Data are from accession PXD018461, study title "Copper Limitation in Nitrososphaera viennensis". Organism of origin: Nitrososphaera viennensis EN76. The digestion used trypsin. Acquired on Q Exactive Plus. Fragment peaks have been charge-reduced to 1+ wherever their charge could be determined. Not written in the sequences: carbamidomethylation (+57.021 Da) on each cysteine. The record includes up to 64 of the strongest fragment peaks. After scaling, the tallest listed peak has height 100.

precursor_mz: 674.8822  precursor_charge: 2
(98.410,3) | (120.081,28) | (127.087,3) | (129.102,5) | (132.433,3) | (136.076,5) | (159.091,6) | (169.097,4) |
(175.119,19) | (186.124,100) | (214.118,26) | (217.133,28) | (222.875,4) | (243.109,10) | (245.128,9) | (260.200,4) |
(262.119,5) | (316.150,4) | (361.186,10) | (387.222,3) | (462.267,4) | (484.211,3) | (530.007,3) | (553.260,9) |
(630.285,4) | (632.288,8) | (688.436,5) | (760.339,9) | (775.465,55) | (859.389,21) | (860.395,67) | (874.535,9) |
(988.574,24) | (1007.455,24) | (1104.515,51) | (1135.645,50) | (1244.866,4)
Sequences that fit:
  NVFNVSLISSIR 0.99
PTMs: none
Precursor error: -0.9 ppm
Bond coverage: 7 of 11
Source protein: Putative CRISPR-associated protein Cas8a1 (cas8a1, A0A060HUV4)
Protein's organism: Nitrososphaera viennensis
Residues the ladder does not order: N1-V2, S9-I11
Explained peaks:
(98.410,3) "?" | (120.081,28) "imm F" | (127.087,3) "?" | (129.102,5) "?" | (132.433,3) "?" | (136.076,5) "?" | (159.091,6) "?" | (169.097,4) "?" |
(175.119,19) "y1" | (186.124,100) "a2" | (214.118,26) "b2" | (217.133,28) "?" | (222.875,4) "?" | (243.109,10) "?" | (245.128,9) "?" | (260.200,4) "?" |
(262.119,5) "internal FN" | (316.150,4) "?" | (361.186,10) "b3" | (387.222,3) "?" | (462.267,4) "y4" | (484.211,3) "?" | (530.007,3) "?" | (553.260,9) "?" |
(630.285,4) "?" | (632.288,8) "?" | (688.436,5) "y6" | (760.339,9) "?" | (775.465,55) "y7" | (859.389,21) "?" | (860.395,67) "?" | (874.535,9) "y8" |
(988.574,24) "y9" | (1007.455,24) "?" | (1104.515,51) "?" | (1135.645,50) "y10" | (1244.866,4) "?"